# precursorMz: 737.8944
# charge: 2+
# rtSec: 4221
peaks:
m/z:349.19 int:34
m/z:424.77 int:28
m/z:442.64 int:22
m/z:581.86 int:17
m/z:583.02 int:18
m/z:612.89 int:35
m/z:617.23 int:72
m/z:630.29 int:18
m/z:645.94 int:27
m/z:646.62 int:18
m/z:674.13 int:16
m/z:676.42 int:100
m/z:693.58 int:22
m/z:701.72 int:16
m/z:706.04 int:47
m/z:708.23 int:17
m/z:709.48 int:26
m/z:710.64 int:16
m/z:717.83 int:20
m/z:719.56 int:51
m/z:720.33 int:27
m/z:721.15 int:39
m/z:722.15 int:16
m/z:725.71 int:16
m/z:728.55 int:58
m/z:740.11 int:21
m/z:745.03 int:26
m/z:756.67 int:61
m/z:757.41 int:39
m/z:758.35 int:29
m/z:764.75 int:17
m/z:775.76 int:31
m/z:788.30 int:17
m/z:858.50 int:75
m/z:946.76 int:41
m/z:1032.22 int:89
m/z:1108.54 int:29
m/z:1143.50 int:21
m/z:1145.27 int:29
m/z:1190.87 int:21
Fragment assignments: 349.19 (y3 +TTK) | 757.41 (y7) | 858.50 (y8 +T) | 630.29 (y11^2+ +LLC[Propionamide]) | 617.23 (b5) | 1108.54 (b10-18) | 728.55 (precursor-18^2+)
Interpretation: SELLC[Propionamide]TPTPITTK (0.99)
Modified residues: propionamide on C5
Share of listed intensity explained: 25%
Protein match: (Fe-S)-binding protein (Defa_16920, A0ABQ0E916)
Location: 2-14
Taxon: Desulfovibrio falkowii
Precursor neutral mass: 1473.774 Da
Residues the ladder does not order: S1-E2, L3-C5, P7-I10, T11-K13

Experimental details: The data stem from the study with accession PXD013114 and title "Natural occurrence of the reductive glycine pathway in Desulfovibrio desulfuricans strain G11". Species of origin: Desulfovibrio falkowii. The peptides result from digestion with trypsin. Spectra from LTQ Orbitrap, fragmentation method CID. Expect fragment mass errors of up to 0.5 m/z.